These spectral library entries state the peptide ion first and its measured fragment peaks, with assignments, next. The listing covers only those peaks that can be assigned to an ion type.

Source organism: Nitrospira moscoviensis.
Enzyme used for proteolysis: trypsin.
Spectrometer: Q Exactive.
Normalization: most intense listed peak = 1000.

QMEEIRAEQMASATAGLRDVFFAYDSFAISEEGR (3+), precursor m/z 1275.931
361.184 <242> [y3]
372.122 <94> [b3-NH3]
501.169 <145> [b4-NH3]
560.238 <68> [y5-NH3]
577.260 <112> [y5]
614.254 <65> [b5-NH3]
690.346 <82> [y6]
761.383 <52> [y7]
770.345 <98> [b6-NH3]
908.451 <83> [y8]
970.436 <180> [b8-NH3]
995.481 <1000> [y9]
1098.507 <54> [b9-NH3]
1110.503 <106> [y10]
1125.547 <59> [y20²⁺]
1211.593 <54> [y22²⁺]
1269.922 <236> [p-H2O³⁺]
1290.624 <123> [y24²⁺]
1344.623 <144> [y12]
1491.683 <120> [y13]
1638.753 <129> [y14]
1737.798 <191> [y15]
1834.817 <58> [y16-H2O]
1852.818 <84> [y16]
Confidence in the match: 90%

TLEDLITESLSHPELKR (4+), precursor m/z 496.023
173.128 <125> [internal-SL-CO]
175.120 <375> [y1]
187.144 <630> [a2]
197.104 <90> [internal-SH-CO]
197.129 <133> [b2-H2O]
201.123 <106> [internal-SL]
203.104 <183> [internal-TE-CO]
215.140 <293> [b2]
225.098 <107> [internal-SH]
231.097 <198> [internal-TE]
243.134 <72> [internal-LE]
245.077 <157> [internal-ED]
300.120 <100> [internal-TES-H2O]
312.156 <113> [internal-ESL-H2O]
318.130 <96> [internal-TES]
330.166 <76> [internal-ESL]
358.161 <186> [internal-LED]
416.300 <98> [y3]
433.746 <79> [y7²⁺]
441.201 <137> [b4-H2O]
459.208 <184> [b4]
533.807 <118> [y9²⁺]
544.300 <122> [a5]
554.280 <92> [b5-H2O]
572.293 <140> [b5]
642.395 <1000> [y5]
648.851 <88> [y11²⁺]
779.453 <155> [y6]
866.489 <197> [y7]
979.568 <63> [y8]
1066.610 <70> [y9]
Confidence in the match: 99%

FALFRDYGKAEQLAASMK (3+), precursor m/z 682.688
147.113 <938> [y1]
191.118 <1000> [a2]
219.113 <823> [b2]
278.153 <335> [y2]
329.147 <201> [internal-AEQ]
332.198 <319> [b3]
365.189 <312> [y3]
371.192 <192> [internal-EQL]
436.221 <335> [y4]
507.263 <411> [y5]
576.307 <173> [b10-H2O²⁺]
620.342 <327> [y6]
748.405 <206> [y7]
750.395 <302> [b6]
877.453 <309> [y8]
913.462 <174> [b7]
914.470 <220> [y16²⁺]
948.483 <256> [y9]
950.490 <173> [b17²⁺]
970.471 <291> [b8]
1098.571 <225> [b9]
Confidence in the match: 99%

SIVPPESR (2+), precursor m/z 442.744
70.066 <443> [imm(P)]
72.081 <1000> [imm(V)]
84.044 <47> [imm(E-H2O)]
86.097 <468> [imm(L/I)]
112.087 <100> [imm(R-NH3)]
158.092 <54> [y1-NH3]
173.128 <537> [a2]
175.119 <333> [y1]
201.122 <397> [b2]
244.626 <77> [y4²⁺]
262.149 <117> [y2]
293.151 <303> [y5²⁺]
488.243 <242> [y4]
585.297 <366> [y5]
684.359 <84> [y6]
Confidence in the match: 99%

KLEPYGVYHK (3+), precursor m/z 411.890
86.097 <262> [imm(L/I)]
101.108 <27> [a1]
102.055 <29> [imm(E)]
110.071 <256> [imm(H)]
129.102 <302> [y1-H2O]
130.086 <47> [y1-NH3]
136.075 <1000> [imm(Y)]
147.112 <69> [y1]
199.107 <41> [internal-EP-CO]
209.091 <27> [internal-EP-H2O]
227.102 <42> [internal-EP]
242.185 <35> [b2]
266.160 <107> [y2-H2O]
273.133 <54> [internal-YH-CO]
284.170 <153> [y2]
301.128 <177> [internal-YH]
353.216 <57> [b3-H2O]
354.199 <48> [b3-NH3]
371.227 <106> [b3]
429.222 <64> [y3-H2O]
432.219 <29> [y7²⁺]
447.233 <128> [y3]
450.269 <40> [b4-H2O]
451.254 <36> [b4-NH3]
457.220 <50> [internal-GVYH]
468.279 <105> [b4]
603.321 <136> [y5]
Confidence in the match: 99%